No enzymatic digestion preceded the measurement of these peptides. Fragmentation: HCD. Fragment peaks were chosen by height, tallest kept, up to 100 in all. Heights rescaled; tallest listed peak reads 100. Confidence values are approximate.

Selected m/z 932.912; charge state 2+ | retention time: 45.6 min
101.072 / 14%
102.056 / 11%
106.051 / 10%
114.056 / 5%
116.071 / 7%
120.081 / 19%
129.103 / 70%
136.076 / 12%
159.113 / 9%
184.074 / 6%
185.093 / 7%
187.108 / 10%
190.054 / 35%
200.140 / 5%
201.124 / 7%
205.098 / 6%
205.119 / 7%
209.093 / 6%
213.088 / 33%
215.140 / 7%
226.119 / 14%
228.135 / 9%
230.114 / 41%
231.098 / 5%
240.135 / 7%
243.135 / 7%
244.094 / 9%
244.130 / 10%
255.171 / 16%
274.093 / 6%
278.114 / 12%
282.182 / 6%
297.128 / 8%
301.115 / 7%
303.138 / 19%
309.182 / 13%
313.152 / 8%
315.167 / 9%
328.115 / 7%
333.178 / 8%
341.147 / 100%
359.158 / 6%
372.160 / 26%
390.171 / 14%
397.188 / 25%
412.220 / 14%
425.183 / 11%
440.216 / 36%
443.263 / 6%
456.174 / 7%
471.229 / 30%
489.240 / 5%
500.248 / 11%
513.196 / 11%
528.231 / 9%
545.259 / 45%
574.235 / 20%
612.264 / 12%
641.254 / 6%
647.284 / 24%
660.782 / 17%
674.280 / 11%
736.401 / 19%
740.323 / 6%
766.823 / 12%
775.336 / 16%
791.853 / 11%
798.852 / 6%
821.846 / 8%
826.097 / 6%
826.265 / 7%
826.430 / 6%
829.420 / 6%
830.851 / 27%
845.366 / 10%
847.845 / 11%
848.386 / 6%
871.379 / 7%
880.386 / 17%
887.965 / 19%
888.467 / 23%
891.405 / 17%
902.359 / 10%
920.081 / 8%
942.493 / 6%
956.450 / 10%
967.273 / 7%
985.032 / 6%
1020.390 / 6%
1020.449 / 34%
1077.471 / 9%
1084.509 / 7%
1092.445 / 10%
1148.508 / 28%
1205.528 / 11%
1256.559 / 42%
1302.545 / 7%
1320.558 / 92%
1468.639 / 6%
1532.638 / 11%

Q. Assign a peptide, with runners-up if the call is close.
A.
1. LDDRM(+15.99)PFEGAGDPDQVS 99%

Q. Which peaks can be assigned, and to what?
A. 341.147 -> int. PDQ, 1320.558 -> b12, 545.259 -> y5, 1256.559 -> b12-CH4SO, 440.216 -> int. PDQV, 1020.449 -> b8, 1148.508 -> b10, 830.851 -> b15²⁺, 647.284 -> b5, 120.081 -> imm. F, 891.405 -> b7, 660.782 -> b12²⁺, 880.386 -> b16²⁺, 101.072 -> imm. Q, 766.823 -> b14²⁺, 102.056 -> imm. E, 1532.638 -> b14, 500.248 -> b4, 1205.528 -> b11, 106.051 -> y1, 187.108 -> y2-H2O, 956.450 -> b8-CH4SO, 845.366 -> y9, 528.231 -> y5-NH3, 315.167 -> y3-H2O, 1077.471 -> b9, 244.094 -> int. AGD, 821.846 -> b15-H2O²⁺, 333.178 -> y3, 328.115 -> int. DPD, 456.174 -> int. DPDQ, 201.124 -> a2, 1084.509 -> b10-CH4SO, 301.115 -> int. GAGD, 871.379 -> b16-H2O²⁺, 205.119 -> y2, 1302.545 -> b12-H2O, 1468.639 -> b14-CH4SO

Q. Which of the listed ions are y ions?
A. y1, y2, y3, y5 and y9.